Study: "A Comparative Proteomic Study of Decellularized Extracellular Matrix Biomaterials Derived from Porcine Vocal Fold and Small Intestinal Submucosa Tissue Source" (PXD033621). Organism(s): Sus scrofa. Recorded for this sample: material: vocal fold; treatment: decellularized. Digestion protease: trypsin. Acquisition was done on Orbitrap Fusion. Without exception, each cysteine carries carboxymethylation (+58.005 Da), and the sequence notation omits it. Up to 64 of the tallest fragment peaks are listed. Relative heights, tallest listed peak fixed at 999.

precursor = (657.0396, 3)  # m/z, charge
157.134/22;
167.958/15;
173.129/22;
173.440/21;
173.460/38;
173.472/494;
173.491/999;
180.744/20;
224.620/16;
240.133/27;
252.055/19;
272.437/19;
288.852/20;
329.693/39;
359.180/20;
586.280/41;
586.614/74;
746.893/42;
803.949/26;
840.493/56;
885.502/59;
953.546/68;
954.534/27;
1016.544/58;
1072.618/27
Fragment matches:
224.620 → y4^2
329.693 → y6^2
885.502 → y8
1016.544 → y9
840.493 → b7
Proposed sequence: LKELLDQLMNLPLDSVK 0.90
Mods: none
Elemental formula: C88H153N21O27S
Calculated monoisotopic mass: 1968.0965 Da
Intensity explained: 10%
Bond coverage: 5 of 16
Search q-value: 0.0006
Order not fixed by the main ion series: L1-Q7, N10-L11, P12-L13, D14-K17